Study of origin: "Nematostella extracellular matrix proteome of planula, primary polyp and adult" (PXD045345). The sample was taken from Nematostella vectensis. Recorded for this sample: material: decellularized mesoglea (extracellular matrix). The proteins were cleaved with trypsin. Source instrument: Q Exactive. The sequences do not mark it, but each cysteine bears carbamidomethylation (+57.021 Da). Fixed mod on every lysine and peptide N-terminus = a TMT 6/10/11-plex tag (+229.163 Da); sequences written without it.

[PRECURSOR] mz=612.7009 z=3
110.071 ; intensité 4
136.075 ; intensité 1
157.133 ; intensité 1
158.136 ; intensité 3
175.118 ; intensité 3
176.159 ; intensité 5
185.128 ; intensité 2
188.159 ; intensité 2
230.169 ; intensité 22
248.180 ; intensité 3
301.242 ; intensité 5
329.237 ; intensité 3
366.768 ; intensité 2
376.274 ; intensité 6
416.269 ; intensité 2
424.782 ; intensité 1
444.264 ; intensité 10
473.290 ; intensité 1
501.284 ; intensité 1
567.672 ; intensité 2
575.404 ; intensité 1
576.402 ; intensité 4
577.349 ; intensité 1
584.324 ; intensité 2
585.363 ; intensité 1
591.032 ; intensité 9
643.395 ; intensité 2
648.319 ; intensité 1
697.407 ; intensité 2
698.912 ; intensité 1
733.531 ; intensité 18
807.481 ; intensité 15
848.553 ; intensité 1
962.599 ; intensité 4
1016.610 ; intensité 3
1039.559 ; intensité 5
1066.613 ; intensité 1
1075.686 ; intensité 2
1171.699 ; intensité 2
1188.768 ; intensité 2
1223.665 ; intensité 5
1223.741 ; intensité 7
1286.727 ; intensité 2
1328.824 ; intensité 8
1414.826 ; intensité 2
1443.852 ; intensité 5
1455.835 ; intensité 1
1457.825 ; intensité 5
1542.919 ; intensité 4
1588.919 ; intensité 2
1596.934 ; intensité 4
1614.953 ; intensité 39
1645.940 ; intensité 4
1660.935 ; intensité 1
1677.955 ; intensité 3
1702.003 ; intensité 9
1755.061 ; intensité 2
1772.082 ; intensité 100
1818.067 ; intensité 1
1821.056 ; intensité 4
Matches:
1) VDGM[Oxidation]LLNDKK, near certain
Mods: oxidation on M4
Formula: C72[13C]12H145N16[15N]3O23S
Monoisotopic mass: 1835.0795 Da
Bond coverage: 9 of 9
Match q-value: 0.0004
Protein match: Polyadenylate-binding protein (NEMVEDRAFT_v1g230864, A7SSV8)
Location: 161-170
Labelled peaks: y1 (376.274) | y2 (733.531) | y3 (848.553) | y3^2 (424.782) | y4 (962.599) | y5 (1075.686) | y6 (1188.768) | b1 (329.237) | b2 (444.264) | b3 (501.284) | b4 (648.319) | y8-CH4SO (1328.824) | y9-CH4SO (1443.852) | b4-CH4SO (584.324) | b5-CH4SO (697.407) | b8-CH4SO (1039.559) | a1 (301.242) | a2 (416.269) | a3 (473.290) | tag ion (230.169)